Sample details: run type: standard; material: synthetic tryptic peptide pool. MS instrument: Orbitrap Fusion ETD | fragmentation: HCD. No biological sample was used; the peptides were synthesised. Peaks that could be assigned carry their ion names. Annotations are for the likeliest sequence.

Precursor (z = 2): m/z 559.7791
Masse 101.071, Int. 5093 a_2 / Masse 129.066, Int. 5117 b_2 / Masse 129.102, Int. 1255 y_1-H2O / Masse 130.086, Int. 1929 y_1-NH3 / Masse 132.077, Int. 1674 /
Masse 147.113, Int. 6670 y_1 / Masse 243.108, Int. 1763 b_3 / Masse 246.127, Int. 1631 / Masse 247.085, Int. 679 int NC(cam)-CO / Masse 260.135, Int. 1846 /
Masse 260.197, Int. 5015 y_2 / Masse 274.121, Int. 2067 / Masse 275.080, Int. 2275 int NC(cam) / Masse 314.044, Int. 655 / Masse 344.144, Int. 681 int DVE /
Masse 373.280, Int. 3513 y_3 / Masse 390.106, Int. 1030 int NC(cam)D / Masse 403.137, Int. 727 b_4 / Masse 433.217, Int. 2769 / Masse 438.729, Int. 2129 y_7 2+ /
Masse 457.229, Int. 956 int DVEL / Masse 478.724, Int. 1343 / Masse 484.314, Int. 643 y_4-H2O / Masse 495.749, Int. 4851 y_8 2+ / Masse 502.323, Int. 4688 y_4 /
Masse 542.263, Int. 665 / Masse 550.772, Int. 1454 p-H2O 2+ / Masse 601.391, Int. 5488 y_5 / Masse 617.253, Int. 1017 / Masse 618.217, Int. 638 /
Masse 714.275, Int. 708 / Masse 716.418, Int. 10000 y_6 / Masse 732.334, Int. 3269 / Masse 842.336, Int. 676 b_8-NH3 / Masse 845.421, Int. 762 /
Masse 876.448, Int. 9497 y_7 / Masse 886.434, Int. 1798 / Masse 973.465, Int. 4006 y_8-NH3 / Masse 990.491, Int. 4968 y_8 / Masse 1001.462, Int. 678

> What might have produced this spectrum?
#1 GANC(cam)DVELLK (99%)

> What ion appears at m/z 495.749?
The peak at m/z 495.749 is the ion y_8 2+, which here means the last 8 residues (NCDVELLK), charge 2+.